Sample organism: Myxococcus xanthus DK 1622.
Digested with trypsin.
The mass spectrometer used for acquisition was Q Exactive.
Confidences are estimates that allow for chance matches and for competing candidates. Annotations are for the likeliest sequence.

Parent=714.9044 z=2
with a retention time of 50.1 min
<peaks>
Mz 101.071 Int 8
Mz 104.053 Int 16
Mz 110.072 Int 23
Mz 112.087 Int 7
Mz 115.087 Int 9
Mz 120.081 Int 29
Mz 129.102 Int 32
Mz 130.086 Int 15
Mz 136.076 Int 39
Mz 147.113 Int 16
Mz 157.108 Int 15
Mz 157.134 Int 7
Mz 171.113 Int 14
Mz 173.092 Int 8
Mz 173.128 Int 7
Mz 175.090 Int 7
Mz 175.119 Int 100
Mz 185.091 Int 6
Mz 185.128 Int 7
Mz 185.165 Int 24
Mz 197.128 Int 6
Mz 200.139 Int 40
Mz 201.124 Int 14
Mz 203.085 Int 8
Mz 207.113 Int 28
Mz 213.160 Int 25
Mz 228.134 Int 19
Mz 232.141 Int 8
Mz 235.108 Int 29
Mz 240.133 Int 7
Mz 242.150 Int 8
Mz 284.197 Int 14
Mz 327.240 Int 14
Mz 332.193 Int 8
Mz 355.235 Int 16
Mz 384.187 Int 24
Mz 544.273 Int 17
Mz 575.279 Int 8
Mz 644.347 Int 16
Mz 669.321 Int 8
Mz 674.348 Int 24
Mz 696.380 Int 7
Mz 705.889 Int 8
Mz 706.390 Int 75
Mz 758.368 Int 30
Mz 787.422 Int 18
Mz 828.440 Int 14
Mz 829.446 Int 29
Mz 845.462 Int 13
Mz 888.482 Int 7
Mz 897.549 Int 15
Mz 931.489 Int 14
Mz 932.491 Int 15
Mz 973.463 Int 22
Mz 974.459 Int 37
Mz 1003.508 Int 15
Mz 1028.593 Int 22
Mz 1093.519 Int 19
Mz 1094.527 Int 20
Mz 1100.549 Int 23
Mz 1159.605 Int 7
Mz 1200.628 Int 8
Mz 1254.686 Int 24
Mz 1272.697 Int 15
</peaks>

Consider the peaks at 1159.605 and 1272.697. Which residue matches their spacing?
It works out to 113.092, which fits leucine or isoleucine (L/I) (residue mass 113.084).

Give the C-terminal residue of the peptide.
That is arginine (R).

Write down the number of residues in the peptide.
Residues: 13.

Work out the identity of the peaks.
104.053 M immonium, 112.087 R-NH3 immonium, 157.108 y(1)-H2O, 175.119 y(1), 384.187 y(3)-NH3, 705.889 prec-H2O++, 706.390 prec-NH3++, 845.462 y(7), 897.549 b(9), 1028.593 b(10), 1159.605 y(11), 1254.686 b(12), 1272.697 y(12)

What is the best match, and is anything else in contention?
RLGVSATIVMPER (99%)

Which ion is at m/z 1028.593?
That peak, m/z 1028.593, is b(10): the first 10 residues (RLGVSATIVM), charge 1+.

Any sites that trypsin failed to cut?
1 (after R1).

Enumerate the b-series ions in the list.
b9, b10 and b12.